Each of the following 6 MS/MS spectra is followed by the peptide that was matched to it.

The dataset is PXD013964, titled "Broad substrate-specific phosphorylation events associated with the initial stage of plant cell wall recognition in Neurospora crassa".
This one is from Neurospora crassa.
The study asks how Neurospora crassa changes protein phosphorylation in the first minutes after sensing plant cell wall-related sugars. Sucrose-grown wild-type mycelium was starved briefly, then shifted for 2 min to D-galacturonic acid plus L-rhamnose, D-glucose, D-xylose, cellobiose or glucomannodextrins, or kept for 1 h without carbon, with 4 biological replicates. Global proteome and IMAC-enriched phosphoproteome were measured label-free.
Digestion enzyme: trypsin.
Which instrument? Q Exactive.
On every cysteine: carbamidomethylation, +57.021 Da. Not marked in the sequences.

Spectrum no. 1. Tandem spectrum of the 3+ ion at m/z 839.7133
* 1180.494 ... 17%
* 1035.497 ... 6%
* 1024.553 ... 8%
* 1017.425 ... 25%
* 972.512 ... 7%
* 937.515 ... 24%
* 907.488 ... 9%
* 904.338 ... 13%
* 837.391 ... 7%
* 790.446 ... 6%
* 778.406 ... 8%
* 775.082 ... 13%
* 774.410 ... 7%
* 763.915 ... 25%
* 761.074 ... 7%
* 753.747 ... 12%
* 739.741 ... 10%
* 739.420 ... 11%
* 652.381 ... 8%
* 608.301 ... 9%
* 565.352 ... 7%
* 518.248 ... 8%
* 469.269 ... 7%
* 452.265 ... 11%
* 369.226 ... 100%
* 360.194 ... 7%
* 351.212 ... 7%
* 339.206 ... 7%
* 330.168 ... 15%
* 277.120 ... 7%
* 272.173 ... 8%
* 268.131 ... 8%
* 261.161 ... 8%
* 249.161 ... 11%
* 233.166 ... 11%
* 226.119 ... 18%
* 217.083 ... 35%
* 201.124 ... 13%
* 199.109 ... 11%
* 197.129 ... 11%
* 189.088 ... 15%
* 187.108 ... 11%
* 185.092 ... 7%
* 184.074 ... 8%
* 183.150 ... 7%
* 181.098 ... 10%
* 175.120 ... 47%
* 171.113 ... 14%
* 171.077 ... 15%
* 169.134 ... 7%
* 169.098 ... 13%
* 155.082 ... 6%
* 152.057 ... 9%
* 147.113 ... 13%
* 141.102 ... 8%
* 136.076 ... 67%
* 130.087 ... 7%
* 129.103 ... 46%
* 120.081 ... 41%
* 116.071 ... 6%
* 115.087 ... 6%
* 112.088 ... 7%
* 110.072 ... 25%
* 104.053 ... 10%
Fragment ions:
m/z 175.120: y1
m/z 272.173: y2
m/z 369.226: y3
m/z 837.391: y7
m/z 1035.497: y9
m/z 518.248: y9++
m/z 904.338: b7
m/z 1017.425: b8
m/z 1180.494: b9
m/z 452.265: y4-H3PO4
m/z 565.352: y5-H3PO4
m/z 652.381: y6-H3PO4
m/z 739.420: y7-H3PO4
m/z 937.515: y9-H3PO4
m/z 1024.553: y10-H3PO4
m/z 171.077: internal TS-H2O
m/z 171.113: internal PT-CO
m/z 181.098: internal PT-H2O
m/z 185.092: internal SP
m/z 189.088: internal TS
m/z 199.109: internal PT
m/z 201.124: internal SL
m/z 104.053: immonium M
m/z 110.072: immonium H
m/z 112.088: immonium R-NH3
m/z 136.076: immonium Y
Peptide call: MNGDHWYLYITSPTSSLT[Phospho]PPR at M+1
Certainty: strong, 95%
Competing matches: nothing close
Intensity explained: 52%

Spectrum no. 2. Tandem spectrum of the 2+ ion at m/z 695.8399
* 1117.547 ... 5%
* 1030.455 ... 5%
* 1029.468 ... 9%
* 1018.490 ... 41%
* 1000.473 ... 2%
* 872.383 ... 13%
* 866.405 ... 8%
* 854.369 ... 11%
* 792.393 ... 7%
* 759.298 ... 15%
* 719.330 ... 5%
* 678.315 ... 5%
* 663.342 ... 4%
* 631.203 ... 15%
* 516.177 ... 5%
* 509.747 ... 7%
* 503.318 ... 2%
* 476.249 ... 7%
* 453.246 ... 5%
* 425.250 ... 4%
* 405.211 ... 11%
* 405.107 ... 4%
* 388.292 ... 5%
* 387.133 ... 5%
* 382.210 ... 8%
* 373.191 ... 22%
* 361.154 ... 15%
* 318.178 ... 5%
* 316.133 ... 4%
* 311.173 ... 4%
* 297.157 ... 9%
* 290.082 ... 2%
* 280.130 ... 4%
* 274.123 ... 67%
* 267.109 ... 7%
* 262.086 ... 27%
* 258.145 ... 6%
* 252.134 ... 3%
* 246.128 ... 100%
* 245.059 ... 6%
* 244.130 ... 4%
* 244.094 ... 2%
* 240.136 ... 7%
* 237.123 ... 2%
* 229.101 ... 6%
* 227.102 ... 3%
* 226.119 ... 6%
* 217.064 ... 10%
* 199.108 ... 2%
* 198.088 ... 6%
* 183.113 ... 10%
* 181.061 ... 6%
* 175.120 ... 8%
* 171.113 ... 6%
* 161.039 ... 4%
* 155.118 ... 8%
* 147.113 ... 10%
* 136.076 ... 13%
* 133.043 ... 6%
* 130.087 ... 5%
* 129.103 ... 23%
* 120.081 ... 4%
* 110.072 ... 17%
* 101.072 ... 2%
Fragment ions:
m/z 147.113: y1
m/z 388.292: y3
m/z 503.318: y4
m/z 792.393: y6
m/z 1018.490: y8
m/z 509.747: y8++
m/z 1117.547: y9
m/z 274.123: b2
m/z 373.191: b3
m/z 129.103: y1-H2O
m/z 130.087: y1-NH3
m/z 1000.473: y8-H2O
m/z 133.043: a1
m/z 246.128: a2
m/z 199.108: internal PE-CO
m/z 227.102: internal PE
m/z 244.130: internal DK
m/z 262.086: internal EC-CO
m/z 290.082: internal EC
m/z 387.133: internal PEC
m/z 405.107: internal CED
m/z 516.177: internal PECE
m/z 631.203: internal PECED
m/z 759.298: internal PECEDK
Peptide call: CLVPECEDKIK
Certainty: very strong, 99%
Competing matches: nothing close
Intensity explained: 58%; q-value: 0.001

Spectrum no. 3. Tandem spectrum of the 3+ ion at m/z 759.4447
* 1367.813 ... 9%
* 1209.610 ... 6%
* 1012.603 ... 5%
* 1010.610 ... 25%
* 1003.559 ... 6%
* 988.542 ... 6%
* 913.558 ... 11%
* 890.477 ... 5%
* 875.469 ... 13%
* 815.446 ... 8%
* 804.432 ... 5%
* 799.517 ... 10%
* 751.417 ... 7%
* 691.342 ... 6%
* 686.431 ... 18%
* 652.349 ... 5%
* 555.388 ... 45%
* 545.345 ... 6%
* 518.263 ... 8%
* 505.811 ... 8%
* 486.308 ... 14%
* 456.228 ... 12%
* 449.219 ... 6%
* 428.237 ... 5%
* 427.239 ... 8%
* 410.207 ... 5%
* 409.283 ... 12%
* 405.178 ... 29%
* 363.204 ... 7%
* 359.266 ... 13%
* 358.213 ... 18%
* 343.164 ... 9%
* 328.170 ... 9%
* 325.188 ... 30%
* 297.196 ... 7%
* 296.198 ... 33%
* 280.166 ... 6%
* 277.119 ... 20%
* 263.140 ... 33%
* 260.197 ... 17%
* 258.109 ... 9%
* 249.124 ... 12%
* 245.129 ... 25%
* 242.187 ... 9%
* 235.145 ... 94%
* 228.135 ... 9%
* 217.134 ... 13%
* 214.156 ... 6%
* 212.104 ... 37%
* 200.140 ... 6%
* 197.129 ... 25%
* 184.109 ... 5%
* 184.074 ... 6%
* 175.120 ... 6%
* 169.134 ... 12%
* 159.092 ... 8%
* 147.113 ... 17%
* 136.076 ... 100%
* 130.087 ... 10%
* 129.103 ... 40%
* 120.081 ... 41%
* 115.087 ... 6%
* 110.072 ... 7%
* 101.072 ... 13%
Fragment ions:
m/z 147.113: y1
m/z 260.197: y2
m/z 359.266: y3
m/z 555.388: y5
m/z 686.431: y6
m/z 799.517: y7
m/z 913.558: y8
m/z 1010.610: y9
m/z 505.811: y9++
m/z 1367.813: y12
m/z 263.140: b2
m/z 410.207: b3
m/z 129.103: y1-H2O
m/z 130.087: y1-NH3
m/z 242.187: y2-H2O
m/z 245.129: b2-H2O
m/z 890.477: b7-H2O
m/z 235.145: a2
m/z 169.134: internal PV-CO
m/z 184.109: internal PN-CO
m/z 197.129: internal PV
m/z 200.140: internal NI-CO
m/z 212.104: internal PN
m/z 228.135: internal NI
m/z 249.124: internal FE-CO
m/z 258.109: internal EQ
m/z 277.119: internal FE
m/z 296.198: internal PVV
m/z 325.188: internal LPN
m/z 328.170: internal MPV
m/z 358.213: internal PFL
m/z 405.178: internal FEQ
m/z 409.283: internal PVVI
m/z 427.239: internal MPVV
m/z 456.228: internal PNIM
m/z 486.308: internal LKPF
m/z 518.263: internal FEQL
m/z 652.349: internal PNIMPV
m/z 101.072: immonium Q
m/z 120.081: immonium F
m/z 136.076: immonium Y
Peptide call: YVFEQLKPFLPNIMPVVIK at M+1
Certainty: strong, 90%
Competing matches: nothing close
Intensity explained: 84%; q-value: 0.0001

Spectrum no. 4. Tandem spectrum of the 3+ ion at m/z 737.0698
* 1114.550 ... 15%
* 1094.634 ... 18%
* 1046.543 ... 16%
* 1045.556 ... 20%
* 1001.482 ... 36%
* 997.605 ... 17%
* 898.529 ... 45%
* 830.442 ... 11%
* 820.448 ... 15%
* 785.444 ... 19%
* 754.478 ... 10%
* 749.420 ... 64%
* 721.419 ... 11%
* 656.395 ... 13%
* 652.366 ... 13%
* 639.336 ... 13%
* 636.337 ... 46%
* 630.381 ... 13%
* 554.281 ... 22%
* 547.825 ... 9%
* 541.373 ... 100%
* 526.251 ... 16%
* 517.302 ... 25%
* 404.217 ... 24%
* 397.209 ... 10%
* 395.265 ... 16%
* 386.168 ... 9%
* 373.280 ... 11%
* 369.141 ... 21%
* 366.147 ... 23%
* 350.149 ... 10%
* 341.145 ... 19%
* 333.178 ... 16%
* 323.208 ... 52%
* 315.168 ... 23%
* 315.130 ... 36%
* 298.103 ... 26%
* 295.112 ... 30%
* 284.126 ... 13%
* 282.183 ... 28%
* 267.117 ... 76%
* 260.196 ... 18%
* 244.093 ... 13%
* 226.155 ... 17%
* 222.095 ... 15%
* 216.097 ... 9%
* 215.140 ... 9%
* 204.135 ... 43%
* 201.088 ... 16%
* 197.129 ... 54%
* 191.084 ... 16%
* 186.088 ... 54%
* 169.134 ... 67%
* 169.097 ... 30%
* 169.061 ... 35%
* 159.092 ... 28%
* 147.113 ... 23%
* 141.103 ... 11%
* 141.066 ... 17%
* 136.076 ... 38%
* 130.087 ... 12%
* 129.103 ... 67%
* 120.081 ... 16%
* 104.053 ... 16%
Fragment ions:
m/z 147.113: y1
m/z 260.196: y2
m/z 373.280: y3
m/z 541.373: y5
m/z 656.395: y6
m/z 785.444: y7
m/z 898.529: y8
m/z 997.605: y9
m/z 1094.634: y10
m/z 547.825: y10++
m/z 295.112: b2
m/z 366.147: b3
m/z 1001.482: b9
m/z 1114.550: b10
m/z 129.103: y1-H2O
m/z 130.087: y1-NH3
m/z 267.117: a2
m/z 282.183: internal PAI
m/z 284.126: internal DPA
m/z 323.208: internal PPK
m/z 395.265: internal PAIL
m/z 397.209: internal DPAI
m/z 554.281: internal PVIED
m/z 636.337: internal PPKPTD
m/z 652.366: internal PKPTDI
m/z 104.053: immonium M
m/z 136.076: immonium Y
Peptide call: MYAPPKPTDIPVIEDPAILK at M+1
Certainty: very strong, 99%
Competing matches: nothing close
Intensity explained: 48%; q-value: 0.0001

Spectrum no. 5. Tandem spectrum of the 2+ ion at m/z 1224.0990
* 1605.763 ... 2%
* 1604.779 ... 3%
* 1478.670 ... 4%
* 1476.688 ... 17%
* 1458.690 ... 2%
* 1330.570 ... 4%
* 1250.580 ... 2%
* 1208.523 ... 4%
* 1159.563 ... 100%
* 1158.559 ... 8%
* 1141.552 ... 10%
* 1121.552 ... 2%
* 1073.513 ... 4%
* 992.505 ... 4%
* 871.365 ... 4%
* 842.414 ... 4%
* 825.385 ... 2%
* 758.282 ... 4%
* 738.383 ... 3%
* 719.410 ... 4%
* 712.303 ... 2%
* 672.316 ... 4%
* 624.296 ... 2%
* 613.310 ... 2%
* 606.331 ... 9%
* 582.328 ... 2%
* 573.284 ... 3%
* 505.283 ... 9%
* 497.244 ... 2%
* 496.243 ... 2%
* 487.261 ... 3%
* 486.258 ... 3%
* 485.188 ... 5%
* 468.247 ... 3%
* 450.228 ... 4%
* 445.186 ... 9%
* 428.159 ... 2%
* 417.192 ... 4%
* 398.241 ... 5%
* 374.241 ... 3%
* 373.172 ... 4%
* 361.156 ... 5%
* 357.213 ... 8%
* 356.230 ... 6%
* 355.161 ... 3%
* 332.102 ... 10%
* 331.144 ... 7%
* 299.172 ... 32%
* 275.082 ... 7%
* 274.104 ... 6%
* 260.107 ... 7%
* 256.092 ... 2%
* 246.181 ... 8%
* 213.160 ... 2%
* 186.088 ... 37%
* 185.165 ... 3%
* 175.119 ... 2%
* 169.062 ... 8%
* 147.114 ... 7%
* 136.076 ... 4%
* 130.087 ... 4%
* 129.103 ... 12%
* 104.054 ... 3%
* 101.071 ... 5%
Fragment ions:
m/z 147.114: y1
m/z 246.181: y2
m/z 374.241: y3
m/z 505.283: y4
m/z 606.331: y5
m/z 719.410: y6
m/z 992.505: y9
m/z 1121.552: y10
m/z 1250.580: y11
m/z 1476.688: y13
m/z 1604.779: y14
m/z 186.088: b2
m/z 299.172: b3
m/z 398.241: b4
m/z 672.316: b6
m/z 842.414: b8
m/z 129.103: y1-H2O
m/z 130.087: y1-NH3
m/z 356.230: y3-H2O
m/z 357.213: y3-NH3
m/z 1458.690: y13-H2O
m/z 169.062: b2-NH3
m/z 712.303: b7-NH3
m/z 825.385: b8-NH3
m/z 1141.552: b21-H2O++
m/z 185.165: internal LV-CO
m/z 213.160: internal LV
m/z 256.092: internal ESG-H2O
m/z 260.107: internal MQ
m/z 274.104: internal ESG
m/z 275.082: internal NC
m/z 331.144: internal CGL
m/z 332.102: internal NCG
m/z 361.156: internal TMQ
m/z 445.186: internal NCGL
m/z 485.188: internal PEEE
m/z 101.071: immonium Q
m/z 104.054: immonium M
Peptide call: GQLVNCGLKPEEESGELTMQVK at M+1
Certainty: very strong, 98%
Competing matches: nothing close
Intensity explained: 60%; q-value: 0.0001

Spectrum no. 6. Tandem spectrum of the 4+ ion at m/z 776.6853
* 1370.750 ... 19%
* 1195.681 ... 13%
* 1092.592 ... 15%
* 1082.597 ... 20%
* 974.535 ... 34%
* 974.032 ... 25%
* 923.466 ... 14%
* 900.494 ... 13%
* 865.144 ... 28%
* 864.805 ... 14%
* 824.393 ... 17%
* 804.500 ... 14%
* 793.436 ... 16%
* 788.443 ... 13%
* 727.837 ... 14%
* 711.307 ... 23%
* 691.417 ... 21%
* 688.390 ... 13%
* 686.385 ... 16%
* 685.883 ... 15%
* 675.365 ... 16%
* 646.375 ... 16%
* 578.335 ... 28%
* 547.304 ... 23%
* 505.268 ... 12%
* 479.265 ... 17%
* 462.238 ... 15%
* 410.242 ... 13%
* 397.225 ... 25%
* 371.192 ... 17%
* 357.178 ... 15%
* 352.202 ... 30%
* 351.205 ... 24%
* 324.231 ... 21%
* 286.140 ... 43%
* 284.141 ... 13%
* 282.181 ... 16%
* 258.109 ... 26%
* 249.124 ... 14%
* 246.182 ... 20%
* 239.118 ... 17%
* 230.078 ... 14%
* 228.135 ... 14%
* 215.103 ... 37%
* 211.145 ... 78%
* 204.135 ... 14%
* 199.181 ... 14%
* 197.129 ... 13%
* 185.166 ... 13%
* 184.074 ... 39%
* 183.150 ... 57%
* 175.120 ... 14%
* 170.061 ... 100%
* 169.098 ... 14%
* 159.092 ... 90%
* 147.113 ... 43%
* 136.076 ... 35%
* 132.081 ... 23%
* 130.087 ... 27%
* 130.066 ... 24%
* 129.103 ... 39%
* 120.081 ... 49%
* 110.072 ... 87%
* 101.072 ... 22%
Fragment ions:
m/z 147.113: y1
m/z 246.182: y2
m/z 1370.750: y13
m/z 685.883: y13++
m/z 793.436: y15++
m/z 900.494: y17++
m/z 974.032: y18++
m/z 864.805: y24+++
m/z 284.141: b2
m/z 397.225: b3
m/z 578.335: b10++
m/z 129.103: y1-H2O
m/z 130.087: y1-NH3
m/z 547.304: y11-NH3++
m/z 282.181: internal PLA
m/z 324.231: internal PLL
m/z 410.242: internal PLAQ
m/z 101.072: immonium Q
m/z 110.072: immonium H
m/z 120.081: immonium F
m/z 136.076: immonium Y
m/z 159.092: immonium W
m/z 686.385: y13++ isotope
m/z 865.144: y24+++ isotope
m/z 974.535: y18++ isotope
Peptide call: WPLLPLAQHVFTLTNPYAARPAQQAAVK at M+2
Certainty: strong, 90%
Competing matches: nothing close
Intensity explained: 45%; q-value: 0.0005